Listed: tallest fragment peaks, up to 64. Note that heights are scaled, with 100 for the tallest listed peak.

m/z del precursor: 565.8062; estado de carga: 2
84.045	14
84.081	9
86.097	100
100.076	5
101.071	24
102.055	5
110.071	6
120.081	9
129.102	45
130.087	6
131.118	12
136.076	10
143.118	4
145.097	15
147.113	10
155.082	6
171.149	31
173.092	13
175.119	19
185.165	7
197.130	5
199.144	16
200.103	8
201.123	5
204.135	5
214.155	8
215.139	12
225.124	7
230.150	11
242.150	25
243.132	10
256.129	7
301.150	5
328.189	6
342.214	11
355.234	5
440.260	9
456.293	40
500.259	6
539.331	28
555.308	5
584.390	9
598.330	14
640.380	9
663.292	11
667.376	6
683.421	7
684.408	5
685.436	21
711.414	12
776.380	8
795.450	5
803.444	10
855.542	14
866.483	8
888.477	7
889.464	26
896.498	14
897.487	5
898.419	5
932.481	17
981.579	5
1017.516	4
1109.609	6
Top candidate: IQLINESEGK
Confidence: 0.99
Could also be: none found
Mods: none; Formula: C48H83N13O18; Mass error: -0.0 ppm; Backbone bonds with an ion: 6 of 9; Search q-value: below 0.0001; Protein: Band 7 domain-containing protein (Esi_0224_0002, D8LIQ8); Protein's organism: Ectocarpus siliculosus; Neutral mass: 1129.598 Da; Order not fixed by the main ion series: N5-E8
Fragment ions: immonium E-H2O (84.045) | immonium K-NH3 (84.081) | immonium L/I (86.097) | immonium Q (101.071) | immonium E (102.055) | y1-H2O (129.102) | y1-NH3 (130.087) | y1 (147.113) | y2 (204.135) | a2 (214.155) | b2-NH3 (225.124) | b2 (242.150) | b3 (355.234) | y9-H2O++ (500.259) | y6 (663.292) | y7 (776.380) | y8 (889.464) | y9 (1017.516)
Likely co-fragmented peptide: VLRDNIQGITKPAIR, charge 3, m/z 565.34; its peaks: y1 (175.119) | y4 (456.293) | y5 (584.390) | b5 (598.330) | y6 (685.436) | b6 (711.414) | y8 (855.542) | b8 (896.498)

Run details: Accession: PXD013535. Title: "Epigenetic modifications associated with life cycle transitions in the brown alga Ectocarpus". This one is from Ectocarpus siliculosus. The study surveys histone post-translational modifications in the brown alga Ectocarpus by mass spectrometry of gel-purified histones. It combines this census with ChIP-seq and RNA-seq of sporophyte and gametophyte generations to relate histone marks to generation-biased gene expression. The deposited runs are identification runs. The sample: strain: Ec32; material: histones from isolated nuclei; extract: acid-extracted histones, SDS-PAGE gel band, protease digest. The digest was prepared with trypsin. Acquired on Q Exactive HF-X with HCD.